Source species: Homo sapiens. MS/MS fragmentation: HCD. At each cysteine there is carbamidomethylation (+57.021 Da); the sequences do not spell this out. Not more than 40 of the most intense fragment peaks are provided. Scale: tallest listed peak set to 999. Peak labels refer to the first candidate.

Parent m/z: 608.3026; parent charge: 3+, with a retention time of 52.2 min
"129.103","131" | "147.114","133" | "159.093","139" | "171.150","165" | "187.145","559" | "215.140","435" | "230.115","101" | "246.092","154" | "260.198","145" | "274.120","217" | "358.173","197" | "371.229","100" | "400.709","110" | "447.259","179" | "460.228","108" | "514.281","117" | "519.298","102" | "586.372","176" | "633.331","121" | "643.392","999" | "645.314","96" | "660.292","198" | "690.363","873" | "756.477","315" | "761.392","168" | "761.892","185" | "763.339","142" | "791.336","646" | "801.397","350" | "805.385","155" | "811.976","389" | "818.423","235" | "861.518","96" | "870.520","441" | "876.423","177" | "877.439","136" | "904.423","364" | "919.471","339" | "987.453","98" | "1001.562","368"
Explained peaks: y1-H2O (129.103); y1 (147.114); y2 (260.198); y3-NH3 (371.229); y4 (519.298); y6 (690.363); y7-NH3 (801.397); y7 (818.423); y8 (919.471)
Suggested sequence: (carb)-DTIRMMITQGNMQLK, probability 90%
Elemental formula: C74H131N23O24S3
Explained intensity: 24%
Species: Homo sapiens
Measured neutral mass: 1821.886 Da